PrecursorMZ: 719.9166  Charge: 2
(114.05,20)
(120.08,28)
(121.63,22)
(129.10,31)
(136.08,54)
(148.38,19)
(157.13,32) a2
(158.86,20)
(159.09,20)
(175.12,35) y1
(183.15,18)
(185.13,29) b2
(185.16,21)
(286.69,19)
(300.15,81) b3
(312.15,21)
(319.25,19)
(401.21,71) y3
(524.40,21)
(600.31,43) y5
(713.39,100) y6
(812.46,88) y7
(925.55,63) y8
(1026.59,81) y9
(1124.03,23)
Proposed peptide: ALDLTLVLAQPER (99%)
Molecular formula: C64H111N17O20
Theoretical neutral mass: 1437.8191 Da
Precursor mass error: -0.3 ppm
Share of listed intensity explained: 64%
Taxon: Aspergillus brasiliensis
Observed mass: 1437.819 Da

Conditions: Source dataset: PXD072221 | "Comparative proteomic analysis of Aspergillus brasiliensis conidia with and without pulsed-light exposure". Sample species: Aspergillus brasiliensis CBS 101740. Experimental condition: strain: CBS 101740; material: conidia; treatment: untreated control; dose: 0 J/cm2. Protein digestion was performed with trypsin. Mass spectrometer: Q Exactive HF.